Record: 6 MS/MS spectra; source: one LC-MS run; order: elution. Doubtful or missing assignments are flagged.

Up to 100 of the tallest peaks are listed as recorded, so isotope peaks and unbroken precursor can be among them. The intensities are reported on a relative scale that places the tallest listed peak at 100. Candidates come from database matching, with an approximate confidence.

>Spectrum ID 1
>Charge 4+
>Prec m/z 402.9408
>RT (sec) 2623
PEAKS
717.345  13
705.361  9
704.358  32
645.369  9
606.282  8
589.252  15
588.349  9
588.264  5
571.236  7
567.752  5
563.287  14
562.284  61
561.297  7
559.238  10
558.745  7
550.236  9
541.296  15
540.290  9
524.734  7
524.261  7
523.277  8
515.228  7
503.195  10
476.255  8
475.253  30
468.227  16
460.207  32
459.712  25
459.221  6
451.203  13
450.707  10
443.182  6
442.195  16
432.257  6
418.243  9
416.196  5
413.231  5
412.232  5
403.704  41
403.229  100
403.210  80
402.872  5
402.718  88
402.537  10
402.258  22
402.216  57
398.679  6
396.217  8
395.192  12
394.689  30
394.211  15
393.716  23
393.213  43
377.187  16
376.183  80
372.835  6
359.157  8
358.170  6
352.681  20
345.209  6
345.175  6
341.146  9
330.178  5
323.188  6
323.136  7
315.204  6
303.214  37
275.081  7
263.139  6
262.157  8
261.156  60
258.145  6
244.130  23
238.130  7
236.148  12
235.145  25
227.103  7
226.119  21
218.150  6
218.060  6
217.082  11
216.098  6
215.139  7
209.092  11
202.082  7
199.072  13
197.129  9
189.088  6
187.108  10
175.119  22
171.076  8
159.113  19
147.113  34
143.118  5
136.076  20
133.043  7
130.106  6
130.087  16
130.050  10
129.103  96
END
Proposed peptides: {"KDTN[Deamidated]EKNSESVDNK": 0.90, "KDTNEKN[Deamidated]SESVDNK": 0.10}
PTMs: deamidation on N4
Error: +4.1 ppm
Explained intensity: 44%
Organism: Saccharomyces cerevisiae
Explained peaks, assuming the first:
129.103 → y(1)-18
130.087 → y(1)-17
130.106 → y(1)-18 13C
147.113 → y(1)
159.113 → internal SV-28
187.108 → internal SV
189.088 → internal DT-28
199.072 → internal DT-18
202.082 → internal NS
217.082 → internal DT
226.119 → b(2)-18
227.103 → b(2)-17
238.130 → y(4)^2+
244.130 → b(2)
258.145 → internal EK
261.156 → y(2)
262.157 → y(2) 13C
330.178 → internal KNS
345.175 → b(3)
358.170 → y(3)-18
359.157 → y(3)-17
376.183 → y(3)
377.187 → y(3) 13C
398.679 → precursor-17^4+
416.196 → b(7)^2+
442.195 → b(4)-18
443.182 → b(4)-17
450.707 → b(8)-18^2+
451.203 → b(8)-17^2+
459.221 → internal EKNS
459.712 → b(8)^2+
460.207 → b(4)
475.253 → y(4)
476.255 → y(4) 13C
515.228 → b(9)-18^2+
558.745 → b(10)-18^2+
559.238 → b(10)-17^2+
562.284 → y(5)
563.287 → y(5) 13C
567.752 → b(10)^2+
571.236 → b(5)-18
589.252 → b(5)
717.345 → b(6)

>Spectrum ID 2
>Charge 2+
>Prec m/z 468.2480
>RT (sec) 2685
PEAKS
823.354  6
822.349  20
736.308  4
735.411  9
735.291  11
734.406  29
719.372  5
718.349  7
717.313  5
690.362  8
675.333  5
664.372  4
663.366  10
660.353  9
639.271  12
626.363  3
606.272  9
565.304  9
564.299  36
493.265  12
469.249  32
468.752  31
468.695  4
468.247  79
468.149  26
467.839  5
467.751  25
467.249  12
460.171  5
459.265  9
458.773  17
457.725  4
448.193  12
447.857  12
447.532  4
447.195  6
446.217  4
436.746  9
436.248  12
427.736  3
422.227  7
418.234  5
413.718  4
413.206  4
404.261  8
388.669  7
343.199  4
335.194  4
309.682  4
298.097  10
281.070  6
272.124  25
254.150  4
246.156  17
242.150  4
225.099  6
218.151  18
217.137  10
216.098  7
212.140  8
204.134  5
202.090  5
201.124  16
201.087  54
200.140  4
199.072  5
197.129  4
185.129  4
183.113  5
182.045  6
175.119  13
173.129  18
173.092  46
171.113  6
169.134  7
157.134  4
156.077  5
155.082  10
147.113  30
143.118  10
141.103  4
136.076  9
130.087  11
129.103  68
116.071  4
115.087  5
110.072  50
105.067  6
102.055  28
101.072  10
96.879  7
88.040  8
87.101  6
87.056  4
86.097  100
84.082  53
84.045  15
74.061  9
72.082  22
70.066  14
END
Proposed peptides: {"AEAVAASSTK isolated at M+1": 0.99}
PTMs: none
Explained intensity: 36%
Organism: Saccharomyces cerevisiae
Explained peaks:
72.082 → V immonium
74.061 → T immonium
84.045 → E-18 immonium
84.082 → K-17 immonium
102.055 → E immonium
129.103 → y(1)-18
130.087 → y(1)-17
147.113 → y(1)
173.092 → a(2)
201.087 → b(2)
202.090 → b(2) 13C
242.150 → internal AVA
272.124 → b(3)
335.194 → y(3)
422.227 → y(4)
493.265 → y(5)
564.299 → y(6)
565.304 → y(6) 13C
663.366 → y(7)
664.372 → y(7) 13C
734.406 → y(8)
735.411 → y(8) 13C

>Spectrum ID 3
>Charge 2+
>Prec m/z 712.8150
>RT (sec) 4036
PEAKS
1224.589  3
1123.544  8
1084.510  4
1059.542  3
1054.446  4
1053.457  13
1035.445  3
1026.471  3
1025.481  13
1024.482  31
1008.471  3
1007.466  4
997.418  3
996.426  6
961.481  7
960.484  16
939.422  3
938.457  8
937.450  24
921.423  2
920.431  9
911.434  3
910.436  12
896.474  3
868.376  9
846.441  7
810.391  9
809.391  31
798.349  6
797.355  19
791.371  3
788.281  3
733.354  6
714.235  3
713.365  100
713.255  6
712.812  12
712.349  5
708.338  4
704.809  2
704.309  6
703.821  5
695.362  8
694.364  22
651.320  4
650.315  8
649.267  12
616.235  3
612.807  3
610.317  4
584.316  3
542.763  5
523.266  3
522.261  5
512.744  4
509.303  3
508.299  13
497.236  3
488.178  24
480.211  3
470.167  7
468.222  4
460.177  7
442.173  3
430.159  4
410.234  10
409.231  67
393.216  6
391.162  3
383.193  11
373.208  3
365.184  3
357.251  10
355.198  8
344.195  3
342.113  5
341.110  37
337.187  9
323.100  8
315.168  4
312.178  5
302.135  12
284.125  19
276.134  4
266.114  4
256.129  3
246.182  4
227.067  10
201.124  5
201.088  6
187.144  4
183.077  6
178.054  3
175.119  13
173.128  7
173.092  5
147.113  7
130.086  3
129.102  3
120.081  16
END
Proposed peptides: {"ENN[Ammonia-loss]FQDGEVPHR": 0.45, "EN[Ammonia-loss]NFQDGEVPHR": 0.30}
Explained peaks, assuming the first:
120.081 → F immonium
175.119 → y(1)
227.067 → b(2)-17
276.134 → internal FQ
312.178 → y(2)
323.100 → b(3)-18
341.110 → b(3)
342.113 → b(3) 13C
383.193 → internal GEVP
391.162 → internal FQD
409.231 → y(3)
410.234 → y(3) 13C
430.159 → internal QDGE
470.167 → b(4)-18
488.178 → b(4)
508.299 → y(4)
509.303 → y(4) 13C
542.763 → y(9)^2+
616.235 → b(5)
694.364 → y(6)
695.362 → y(6) 13C
712.812 → precursor^2+
788.281 → b(7)
809.391 → y(7)
810.391 → y(7) 13C
920.431 → y(8)-17
937.450 → y(8)
938.457 → y(8) 13C
1084.510 → y(9)

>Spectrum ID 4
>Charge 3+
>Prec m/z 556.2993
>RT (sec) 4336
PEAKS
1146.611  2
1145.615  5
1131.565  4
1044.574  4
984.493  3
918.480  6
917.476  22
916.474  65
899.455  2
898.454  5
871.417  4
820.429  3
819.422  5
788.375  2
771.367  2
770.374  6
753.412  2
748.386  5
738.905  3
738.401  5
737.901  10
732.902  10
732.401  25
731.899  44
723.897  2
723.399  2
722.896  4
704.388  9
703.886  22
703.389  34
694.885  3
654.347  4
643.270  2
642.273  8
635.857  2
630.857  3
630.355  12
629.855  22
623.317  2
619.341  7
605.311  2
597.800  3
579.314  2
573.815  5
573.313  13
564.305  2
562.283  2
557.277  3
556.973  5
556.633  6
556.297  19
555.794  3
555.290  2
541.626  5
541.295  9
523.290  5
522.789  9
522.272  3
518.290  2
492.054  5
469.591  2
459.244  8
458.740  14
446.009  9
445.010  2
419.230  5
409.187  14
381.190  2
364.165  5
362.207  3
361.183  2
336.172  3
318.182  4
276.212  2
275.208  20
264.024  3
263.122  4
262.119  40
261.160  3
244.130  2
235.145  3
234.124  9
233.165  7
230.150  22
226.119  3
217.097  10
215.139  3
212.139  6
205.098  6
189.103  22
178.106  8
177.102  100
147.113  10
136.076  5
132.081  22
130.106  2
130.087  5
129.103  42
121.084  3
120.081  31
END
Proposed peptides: {"[Carbamidomethyl]-FGFITKPAETQDKK": 0.85}
PTMs: carbamidomethylation on the N-terminus
Error: +2.1 ppm
Explained intensity: 80%
Organism: Saccharomyces cerevisiae
Explained peaks:
120.081 → F immonium
121.084 → F immonium 13C
129.103 → y(1)-18
130.087 → y(1)-17
130.106 → y(1)-18 13C
147.113 → y(1)
177.102 → a(1)
178.106 → a(1) 13C
205.098 → b(1)
212.139 → internal TK-18
215.139 → internal IT
230.150 → internal TK
233.165 → internal FI-28
234.124 → a(2)
244.130 → internal DK
261.160 → internal FI
262.119 → b(2)
263.122 → b(2) 13C
275.208 → y(2)
276.212 → y(2) 13C
318.182 → internal GFI
362.207 → internal FIT
381.190 → a(3)
409.187 → b(3)
419.230 → internal GFIT
458.740 → y(8)^2+
459.244 → y(8)^2+ 13C
518.290 → y(4)
522.272 → b(4)
522.789 → y(9)^2+
523.290 → y(9)^2+ 13C
556.297 → precursor^3+
556.633 → precursor^3+ 13C
564.305 → y(10)-18^2+
573.313 → y(10)^2+
573.815 → y(10)^2+ 13C
605.311 → b(5)-18
619.341 → y(5)
623.317 → b(5)
629.855 → y(11)^2+
630.355 → y(11)^2+ 13C
630.857 → y(11)^2+ 13C2
642.273 → internal PAETQD
703.389 → y(12)^2+
703.886 → y(12)^2+ 13C
704.388 → y(12)^2+ 13C2
722.896 → y(13)-18^2+
723.399 → y(13)-18^2+ 13C
723.897 → y(13)-18^2+ 13C2
731.899 → y(13)^2+
732.401 → y(13)^2+ 13C
732.902 → y(13)^2+ 13C2
748.386 → y(6)
819.422 → y(7)
820.429 → y(7) 13C
916.474 → y(8)
917.476 → y(8) 13C
918.480 → y(8) 13C2
1044.574 → y(9)
1145.615 → y(10)
1146.611 → y(10) 13C

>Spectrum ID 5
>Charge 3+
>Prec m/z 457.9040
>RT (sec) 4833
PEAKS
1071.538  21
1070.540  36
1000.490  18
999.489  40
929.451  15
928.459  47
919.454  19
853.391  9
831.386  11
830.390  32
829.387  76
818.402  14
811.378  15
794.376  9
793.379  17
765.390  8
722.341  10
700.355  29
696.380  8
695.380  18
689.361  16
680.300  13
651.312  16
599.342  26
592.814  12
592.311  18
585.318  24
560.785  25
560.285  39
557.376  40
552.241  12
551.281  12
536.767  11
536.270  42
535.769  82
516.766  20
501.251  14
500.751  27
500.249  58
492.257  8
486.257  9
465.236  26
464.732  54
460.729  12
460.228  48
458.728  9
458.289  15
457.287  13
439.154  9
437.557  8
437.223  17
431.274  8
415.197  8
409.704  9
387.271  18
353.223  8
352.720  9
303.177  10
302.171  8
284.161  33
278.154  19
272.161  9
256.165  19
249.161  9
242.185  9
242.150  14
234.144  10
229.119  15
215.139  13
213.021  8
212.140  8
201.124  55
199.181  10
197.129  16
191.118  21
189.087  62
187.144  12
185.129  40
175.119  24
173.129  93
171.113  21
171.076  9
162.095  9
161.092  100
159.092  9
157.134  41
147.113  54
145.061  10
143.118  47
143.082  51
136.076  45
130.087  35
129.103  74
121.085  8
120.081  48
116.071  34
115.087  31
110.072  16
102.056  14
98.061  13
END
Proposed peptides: {"TSIAAVEDH[Carbamidomethyl]IMK": 0.70}
Explained peaks:
102.056 → E immonium
110.072 → H immonium
129.103 → y(1)-18
130.087 → y(1)-17
147.113 → y(1)
161.092 → a(2)
162.095 → a(2) 13C
171.076 → b(2)-18
189.087 → b(2)
242.150 → internal AAV
256.165 → internal IAA
272.161 → internal SIA
278.154 → y(2)
284.161 → b(3)-18
302.171 → b(3)
415.197 → y(6)^2+
439.154 → internal EDH[Carbamidomethyl]
464.732 → y(7)^2+
465.236 → y(7)^2+ 13C
500.249 → y(8)^2+
500.751 → y(8)^2+ 13C
501.251 → y(8)^2+ 13C2
535.769 → y(9)^2+
536.270 → y(9)^2+ 13C
536.767 → y(9)^2+ 13C2
552.241 → internal EDH[Carbamidomethyl]I
585.318 → y(4)
592.311 → y(10)^2+
592.814 → y(10)^2+ 13C
811.378 → y(6)-18
829.387 → y(6)
830.390 → y(6) 13C
831.386 → y(6) 13C2
928.459 → y(7)
999.489 → y(8)
1000.490 → y(8) 13C
1070.540 → y(9)
1071.538 → y(9) 13C

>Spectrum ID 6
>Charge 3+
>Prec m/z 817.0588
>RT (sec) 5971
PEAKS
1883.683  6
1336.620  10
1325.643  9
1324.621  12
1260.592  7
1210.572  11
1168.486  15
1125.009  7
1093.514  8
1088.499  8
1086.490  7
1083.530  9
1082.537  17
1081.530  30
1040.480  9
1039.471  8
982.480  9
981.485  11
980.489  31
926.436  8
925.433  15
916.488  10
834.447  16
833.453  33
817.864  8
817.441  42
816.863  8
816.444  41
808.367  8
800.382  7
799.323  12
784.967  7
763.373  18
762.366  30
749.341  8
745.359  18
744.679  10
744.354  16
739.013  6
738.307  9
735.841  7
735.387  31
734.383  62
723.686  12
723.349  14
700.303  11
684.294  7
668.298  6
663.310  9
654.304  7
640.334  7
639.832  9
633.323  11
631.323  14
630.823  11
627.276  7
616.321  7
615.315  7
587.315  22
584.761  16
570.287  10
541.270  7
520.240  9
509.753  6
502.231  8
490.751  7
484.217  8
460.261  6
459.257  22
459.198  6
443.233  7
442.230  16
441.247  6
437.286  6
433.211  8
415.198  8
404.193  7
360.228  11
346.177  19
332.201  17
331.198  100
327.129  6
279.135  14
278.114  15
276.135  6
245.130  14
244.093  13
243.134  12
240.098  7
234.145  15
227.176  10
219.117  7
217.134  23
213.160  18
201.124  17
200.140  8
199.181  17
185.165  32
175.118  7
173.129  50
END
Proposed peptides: {"SLPFTSSLEYNETM[Oxidation]VFQQPSK": 0.99}
PTMs: oxidation on M14
Error: +1.1 ppm
Explained intensity: 51%
Organism: Saccharomyces cerevisiae
Termini: one end was not made by the enzyme
Explained peaks:
173.129 → a(2)
201.124 → b(2)
217.134 → internal PF-28
234.145 → y(2)
243.134 → internal LE
244.093 → internal NE
245.130 → internal PF
276.135 → internal FQ
278.114 → internal YN
331.198 → y(3)
332.201 → y(3) 13C
346.177 → internal PFT
404.193 → internal FQQ
433.211 → internal PFTS
441.247 → y(4)-18
442.230 → y(4)-17
443.233 → y(4)-17 13C
459.257 → y(4)
460.261 → y(4) 13C
490.751 → y(8)^2+
520.240 → internal LEYN
541.270 → y(9)^2+
570.287 → y(5)-17
587.315 → y(5)
615.315 → b(6)-18
633.323 → b(6)
654.304 → y(11)-17^2+
734.383 → y(6)
735.387 → y(6) 13C
735.841 → y(12)-17^2+
744.354 → y(12)^2+
833.453 → b(8)
916.488 → y(8)-64
980.489 → y(8)
981.485 → y(8) 13C
1081.530 → y(9)
1082.537 → y(9) 13C
1210.572 → y(10)
1324.621 → y(11)

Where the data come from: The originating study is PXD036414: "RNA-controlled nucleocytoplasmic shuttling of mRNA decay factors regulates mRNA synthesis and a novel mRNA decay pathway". Sampled organism(s): Saccharomyces cerevisiae. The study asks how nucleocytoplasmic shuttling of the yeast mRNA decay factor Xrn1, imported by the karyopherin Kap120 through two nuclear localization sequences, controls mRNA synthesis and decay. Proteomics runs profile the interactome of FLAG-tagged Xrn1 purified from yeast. The sample: treatment: anti-FLAG pull-down (bait Xrn1-FLAG); extract: SDS-PAGE in-gel tryptic digest. The peptides come from proteins digested with trypsin. The instrument in this experiment was Q Exactive; ions were fragmented by HCD.